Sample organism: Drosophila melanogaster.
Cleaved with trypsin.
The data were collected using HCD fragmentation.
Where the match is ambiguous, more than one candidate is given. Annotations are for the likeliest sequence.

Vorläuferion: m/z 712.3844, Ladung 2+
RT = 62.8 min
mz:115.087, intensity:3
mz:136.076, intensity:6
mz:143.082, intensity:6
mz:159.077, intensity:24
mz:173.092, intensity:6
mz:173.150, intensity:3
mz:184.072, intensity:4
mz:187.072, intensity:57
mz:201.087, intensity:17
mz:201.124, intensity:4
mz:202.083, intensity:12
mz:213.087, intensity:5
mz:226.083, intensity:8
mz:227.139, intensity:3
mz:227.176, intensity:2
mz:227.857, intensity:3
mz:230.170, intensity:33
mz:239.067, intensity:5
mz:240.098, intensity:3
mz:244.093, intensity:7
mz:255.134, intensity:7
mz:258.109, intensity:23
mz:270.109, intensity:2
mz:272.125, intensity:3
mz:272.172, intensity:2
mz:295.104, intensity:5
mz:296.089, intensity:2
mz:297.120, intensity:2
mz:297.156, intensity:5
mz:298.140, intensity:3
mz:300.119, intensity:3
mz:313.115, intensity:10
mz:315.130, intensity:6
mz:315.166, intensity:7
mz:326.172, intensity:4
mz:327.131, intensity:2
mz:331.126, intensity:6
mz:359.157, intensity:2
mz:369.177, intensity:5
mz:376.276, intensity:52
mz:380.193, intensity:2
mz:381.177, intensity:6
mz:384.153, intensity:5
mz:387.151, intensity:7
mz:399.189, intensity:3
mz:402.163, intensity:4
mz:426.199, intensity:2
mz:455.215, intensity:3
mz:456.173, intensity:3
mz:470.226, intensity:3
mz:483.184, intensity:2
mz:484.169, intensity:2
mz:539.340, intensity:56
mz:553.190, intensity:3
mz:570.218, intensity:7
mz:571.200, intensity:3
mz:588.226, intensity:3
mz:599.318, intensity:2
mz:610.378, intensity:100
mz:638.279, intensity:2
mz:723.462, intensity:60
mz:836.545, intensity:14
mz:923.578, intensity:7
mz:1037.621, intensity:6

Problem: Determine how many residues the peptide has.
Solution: It contains 11 residues.

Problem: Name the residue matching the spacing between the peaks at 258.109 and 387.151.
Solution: With a residue mass of 129.043, glutamate (E) matches the gap of 129.042.

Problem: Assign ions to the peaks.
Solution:
  376.276 y1 +K[TMT6plex]
  539.340 y2 +Y
  610.378 y3 +A
  723.462 y4 +I
  836.545 y5 +L
  923.578 y6 +S
  1037.621 y7 +N
  187.072 b2 +DA
  258.109 b3 +A
  387.151 b4 +E
  588.226 b6 +NS
  240.098 b3-H2O
  483.184 b5-H2O
  484.169 b5-NH3
  570.218 b6-H2O
  571.200 b6-NH3
  159.077 a2
  359.157 a4
  115.087 AA-CO internal
  143.082 AA internal
  173.092 AE-CO internal
  184.072 NS-H2O internal
  201.087 AE internal
  201.124 SL internal
  202.083 NS internal
  226.083 EN-H2O internal
  227.176 LI internal
  244.093 EN internal
  272.125 AAE internal
  297.120 AEN-H2O internal
  297.156 NSL-H2O internal
  313.115 ENS-H2O internal
  315.130 AEN internal
  315.166 NSL internal
  331.126 ENS internal
  402.163 AENS internal
  136.076 imm(Y)
  230.170 cleaved tag

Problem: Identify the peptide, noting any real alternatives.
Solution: DAAENSLIAYK[TMT6plex]
Confidence: 0.99

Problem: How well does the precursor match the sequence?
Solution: With a calculated m/z of 712.3852, the error comes to -1.1 ppm.

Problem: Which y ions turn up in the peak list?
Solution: y1, y2, y3, y4, y5, y6 and y7.

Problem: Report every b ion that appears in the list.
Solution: b2, b3, b4 and b6.